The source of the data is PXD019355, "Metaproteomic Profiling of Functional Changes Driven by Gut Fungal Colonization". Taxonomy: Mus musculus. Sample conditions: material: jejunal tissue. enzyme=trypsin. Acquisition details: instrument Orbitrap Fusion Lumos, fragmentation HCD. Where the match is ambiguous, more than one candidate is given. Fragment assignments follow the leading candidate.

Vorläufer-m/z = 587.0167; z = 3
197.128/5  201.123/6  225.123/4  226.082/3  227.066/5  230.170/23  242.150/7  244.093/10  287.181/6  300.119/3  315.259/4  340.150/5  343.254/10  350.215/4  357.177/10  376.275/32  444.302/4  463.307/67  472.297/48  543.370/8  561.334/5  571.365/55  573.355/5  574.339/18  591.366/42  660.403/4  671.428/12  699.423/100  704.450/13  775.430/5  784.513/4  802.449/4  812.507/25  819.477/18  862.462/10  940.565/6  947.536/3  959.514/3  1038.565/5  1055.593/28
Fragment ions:
- 230.170: intact tag
- 242.150: internal-QL
- 244.093: internal-QD
- 287.181: y3-H2O++
- 315.259: a1
- 343.254: b1
- 357.177: internal-EVQ
- 376.275: y1
- 444.302: a2
- 463.307: y2
- 472.297: b2
- 543.370: a3
- 571.365: b3
- 573.355: y3-H2O
- 574.339: y3-NH3
- 591.366: y3
- 671.428: a4
- 699.423: b4
- 704.450: y4
- 784.513: a5
- 802.449: y5-NH3
- 812.507: b5
- 819.477: y5
- 940.565: b6
- 947.536: y6
- 1038.565: b7-NH3
- 1055.593: b7
Leading candidate: (tmt)-LEVQLQDLQSK(tmt)
Estimated confidence: 0.99
PTMs: a TMT 6/10/11-plex tag on the N-terminus and a TMT 6/10/11-plex tag on K11 | Calculated monoisotopic mass: 1758.0293 Da | Mass error: -0.6 ppm | Backbone bonds with an ion: 10 of 10 | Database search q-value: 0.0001 | Protein match: Myosin-11 (Myh11, O08638) | Observed mass: 1758.028 Da